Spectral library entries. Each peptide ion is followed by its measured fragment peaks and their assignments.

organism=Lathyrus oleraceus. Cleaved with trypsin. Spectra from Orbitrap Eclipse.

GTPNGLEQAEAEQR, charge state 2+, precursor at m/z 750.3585
115.086[18]
131.080[19] = a2
143.117[15]
159.076[13] = b2
167.081[13]
171.112[11]
175.118[37] = y1
181.520[16]
184.107[34]
195.076[13]
210.123[13]
212.102[136]
238.117[20] = b3-18
251.113[20]
269.124[104] = internal-PNG
284.196[10]
285.155[17] = internal-NGL
286.152[26] = y2-17
303.177[105] = y2
337.186[87]
352.162[13] = b4-18
354.213[50]
365.183[24]
382.207[54] = internal-PNGL
410.166[12] = b5-17
432.220[40] = y3
448.219[16]
494.226[19]
503.257[112] = y4
505.243[16]
511.250[47] = internal-PNGLE
522.267[37] = b6-18
528.270[10]
594.284[12]
614.295[13]
622.290[14]
623.291[27]
628.287[16]
632.300[98] = y5
634.286[12]
639.311[16] = internal-PNGLEQ
644.314[42]
651.311[21] = b7-18
654.308[31]
662.322[11] = y12-18^2+
662.818[181]
663.312[193]
671.323[116] = y12^2+
671.825[1000]
690.620[10]
690.855[22]
693.323[14]
703.336[163] = y6
710.353[14]
711.342[12]
722.350[17]
732.849[18]
733.342[36]
741.854[140]
776.372[14]
813.381[10] = y7-18
814.379[46]
815.369[24]
831.395[182] = y7
832.398[210]
832.577[11]
839.394[12]
840.389[15]
925.409[13]
926.406[19]
942.424[21] = y8-18
943.423[36]
944.402[10]
960.437[221] = y8
961.440[368]
1039.435[12]
1040.473[13]
1073.517[42] = y9
1074.524[85]
1110.456[11]
1113.534[15]
1130.542[82] = y10
1131.546[265]
1210.556[21]
1227.573[10]
1228.579[19]
1244.579[38] = y11
1245.589[138]
1255.569[16]
1256.561[19]
1342.644[60]
How sure: high